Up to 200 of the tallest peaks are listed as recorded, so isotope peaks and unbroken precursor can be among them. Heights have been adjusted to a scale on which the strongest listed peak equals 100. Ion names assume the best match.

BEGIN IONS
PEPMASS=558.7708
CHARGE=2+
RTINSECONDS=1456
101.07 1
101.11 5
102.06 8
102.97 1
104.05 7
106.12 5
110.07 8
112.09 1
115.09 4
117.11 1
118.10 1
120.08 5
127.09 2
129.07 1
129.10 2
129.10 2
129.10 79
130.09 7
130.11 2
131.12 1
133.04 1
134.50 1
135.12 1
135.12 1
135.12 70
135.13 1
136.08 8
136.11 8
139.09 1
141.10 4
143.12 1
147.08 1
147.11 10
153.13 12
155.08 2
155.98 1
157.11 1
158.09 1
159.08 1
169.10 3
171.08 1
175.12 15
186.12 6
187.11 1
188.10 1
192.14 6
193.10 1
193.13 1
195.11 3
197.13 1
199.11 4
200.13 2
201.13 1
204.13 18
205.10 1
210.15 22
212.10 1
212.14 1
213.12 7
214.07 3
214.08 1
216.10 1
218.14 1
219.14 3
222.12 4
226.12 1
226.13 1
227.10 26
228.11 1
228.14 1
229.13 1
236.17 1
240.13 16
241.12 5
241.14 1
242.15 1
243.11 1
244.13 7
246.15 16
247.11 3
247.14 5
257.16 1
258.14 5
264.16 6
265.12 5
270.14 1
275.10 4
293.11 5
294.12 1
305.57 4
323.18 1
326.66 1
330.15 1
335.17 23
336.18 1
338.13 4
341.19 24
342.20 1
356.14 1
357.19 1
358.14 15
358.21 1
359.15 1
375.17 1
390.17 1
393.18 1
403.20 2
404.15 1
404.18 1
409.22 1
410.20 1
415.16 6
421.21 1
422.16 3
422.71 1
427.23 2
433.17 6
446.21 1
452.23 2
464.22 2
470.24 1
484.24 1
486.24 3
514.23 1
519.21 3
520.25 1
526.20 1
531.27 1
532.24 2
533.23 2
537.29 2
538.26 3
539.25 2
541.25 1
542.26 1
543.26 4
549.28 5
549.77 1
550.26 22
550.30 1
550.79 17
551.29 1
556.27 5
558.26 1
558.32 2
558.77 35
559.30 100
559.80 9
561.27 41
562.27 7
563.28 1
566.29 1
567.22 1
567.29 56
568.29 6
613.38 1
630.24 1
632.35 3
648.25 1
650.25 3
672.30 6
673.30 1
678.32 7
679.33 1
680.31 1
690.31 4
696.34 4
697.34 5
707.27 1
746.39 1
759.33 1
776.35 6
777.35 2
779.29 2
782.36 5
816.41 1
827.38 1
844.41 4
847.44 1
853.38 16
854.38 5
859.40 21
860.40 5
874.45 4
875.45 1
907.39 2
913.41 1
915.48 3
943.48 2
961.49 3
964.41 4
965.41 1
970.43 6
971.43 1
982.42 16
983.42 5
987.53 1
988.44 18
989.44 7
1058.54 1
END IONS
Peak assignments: -
Peptide: no reliable match

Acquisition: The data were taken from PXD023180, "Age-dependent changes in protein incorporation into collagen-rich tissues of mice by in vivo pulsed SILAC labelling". The analysed material came from Mus musculus. Sample conditions: treatment: pulsed SILAC heavy lysine diet. Digestion enzyme: trypsin. Frag. method: HCD.